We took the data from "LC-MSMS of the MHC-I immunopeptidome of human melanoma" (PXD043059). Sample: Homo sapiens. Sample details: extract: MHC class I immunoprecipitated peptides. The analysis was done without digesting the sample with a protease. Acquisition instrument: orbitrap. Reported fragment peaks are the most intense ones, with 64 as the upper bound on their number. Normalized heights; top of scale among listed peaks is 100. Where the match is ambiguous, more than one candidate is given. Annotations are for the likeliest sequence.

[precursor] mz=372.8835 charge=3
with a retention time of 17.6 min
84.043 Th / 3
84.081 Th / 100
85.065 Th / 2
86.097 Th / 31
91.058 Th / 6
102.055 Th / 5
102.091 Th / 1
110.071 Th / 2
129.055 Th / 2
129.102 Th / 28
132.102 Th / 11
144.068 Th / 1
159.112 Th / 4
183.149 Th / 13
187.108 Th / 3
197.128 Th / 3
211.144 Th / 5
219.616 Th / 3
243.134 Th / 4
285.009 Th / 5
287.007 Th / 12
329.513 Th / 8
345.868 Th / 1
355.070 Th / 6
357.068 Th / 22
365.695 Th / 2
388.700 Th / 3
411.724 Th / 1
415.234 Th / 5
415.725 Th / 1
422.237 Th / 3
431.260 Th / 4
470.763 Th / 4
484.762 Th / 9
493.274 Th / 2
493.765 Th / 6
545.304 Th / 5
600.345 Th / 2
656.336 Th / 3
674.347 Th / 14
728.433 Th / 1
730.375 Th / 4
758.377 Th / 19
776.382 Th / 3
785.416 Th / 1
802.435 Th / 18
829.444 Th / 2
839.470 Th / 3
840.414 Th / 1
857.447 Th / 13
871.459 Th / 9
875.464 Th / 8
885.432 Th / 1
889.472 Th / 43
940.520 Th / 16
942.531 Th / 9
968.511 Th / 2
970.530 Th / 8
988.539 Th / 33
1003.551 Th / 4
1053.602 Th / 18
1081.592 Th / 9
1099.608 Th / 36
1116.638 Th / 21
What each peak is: 84.043 -> immonium E-H2O, 84.081 -> immonium K-NH3, 86.097 -> immonium L/I, 102.055 -> immonium E, 132.102 -> y1, 211.144 -> b2-NH3, 243.134 -> y2-H2O, 484.762 -> b8-NH3++, 493.274 -> b8++, 545.304 -> y4, 656.336 -> y5-H2O, 674.347 -> y5, 728.433 -> b6, 785.416 -> y6-NH3, 802.435 -> y6, 839.470 -> b7-NH3, 871.459 -> y7-H2O, 889.472 -> y7, 968.511 -> b8-NH3, 970.530 -> y8-H2O, 988.539 -> y8, 1116.638 -> p
ID: KVSKERQEL (near certain)
Calculated mass: 1115.6299 Da
Precursor error: -1.1 ppm
Matched intensity: 53%
Bond coverage: 7 of 8
Protein: Probable helicase senataxin (SETX, Q7Z333)
Species: Homo sapiens
Residues whose order the peaks leave open: Q7-E8